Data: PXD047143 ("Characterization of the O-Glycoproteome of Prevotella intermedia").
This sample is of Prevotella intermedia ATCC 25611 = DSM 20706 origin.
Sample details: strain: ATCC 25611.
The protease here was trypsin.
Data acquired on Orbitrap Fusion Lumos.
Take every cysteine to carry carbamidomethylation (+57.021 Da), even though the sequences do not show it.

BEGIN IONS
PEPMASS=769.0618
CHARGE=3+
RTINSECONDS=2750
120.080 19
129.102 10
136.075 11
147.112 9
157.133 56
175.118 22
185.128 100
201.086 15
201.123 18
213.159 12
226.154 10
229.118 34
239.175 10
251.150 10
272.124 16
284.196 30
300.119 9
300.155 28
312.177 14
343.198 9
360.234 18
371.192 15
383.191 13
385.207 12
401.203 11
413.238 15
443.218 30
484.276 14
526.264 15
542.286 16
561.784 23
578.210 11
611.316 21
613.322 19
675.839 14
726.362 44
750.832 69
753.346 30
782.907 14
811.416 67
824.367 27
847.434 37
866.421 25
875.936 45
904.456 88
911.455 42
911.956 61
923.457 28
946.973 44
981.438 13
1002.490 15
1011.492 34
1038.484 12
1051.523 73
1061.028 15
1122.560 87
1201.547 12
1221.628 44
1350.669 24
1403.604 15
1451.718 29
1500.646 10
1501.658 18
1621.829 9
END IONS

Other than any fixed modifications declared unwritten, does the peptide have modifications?
No, none to report.

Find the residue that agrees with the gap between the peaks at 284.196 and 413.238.
A difference of 129.042 is observed; it matches glutamate (E), residue mass 129.043.

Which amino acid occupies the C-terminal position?
Arginine [R].

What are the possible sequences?
1. ALVEAAEGLTEVAFGPHAVMHR | 99%

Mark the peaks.
| m/z | ion |
|---|---|
| 185.128 | b(2) |
| 904.456 | y(8) |
| 1122.560 | y(10) |
| 1051.523 | y(9) |
| 811.416 | y(15)^2 |
| 911.956 | y(17)^2 13C |
| 157.133 | a(2) |
| 875.936 | y(16)^2 |
| 946.973 | y(18)^2 |
| 1221.628 | y(11) |
| 726.362 | y(13)^2 |
| 911.455 | y(17)^2 |
| 847.434 | y(7) |
| 229.118 | internal VE |
| 1011.492 | y(19)^2 |
| 284.196 | b(3) |
| 443.218 | y(3) |
| 1451.718 | y(13) |
| 300.155 | internal VEA |
| 1350.669 | y(12) |
| 561.784 | y(10)^2 |
| 175.118 | y(1) |
| 611.316 | y(11)^2 |
| 613.322 | y(5) |
| 120.080 | immonium F |
| 201.123 | internal VE-CO |
| 272.124 | internal EAA |
| 542.286 | y(4) |
| 1061.028 | y(20)^2 |
| 413.238 | b(4) |
| 371.192 | internal VEAA |
| 201.086 | internal EA |
| 1002.490 | y(19)-H2O^2 |
| 526.264 | y(9)^2 |
| 782.907 | y(14)^2 |
| 484.276 | b(5) |
| 312.177 | y(2) |
| 675.839 | y(12)^2 |
| 213.159 | internal LV |
| 401.203 | internal EGLT |
| 1621.829 | y(15) |
Probable second peptide in the scan: LHGCIDGIDSM(+15.99)VLFPSDYDGLYDDKGR/4 at m/z 769.35, with b(2) 251.150, y(3) 360.234, y(6) 753.346, b(8) 866.421, y(8) 923.457, b(9) 981.438, y(9) 1038.484, y(10) 1201.547, y(12) 1403.604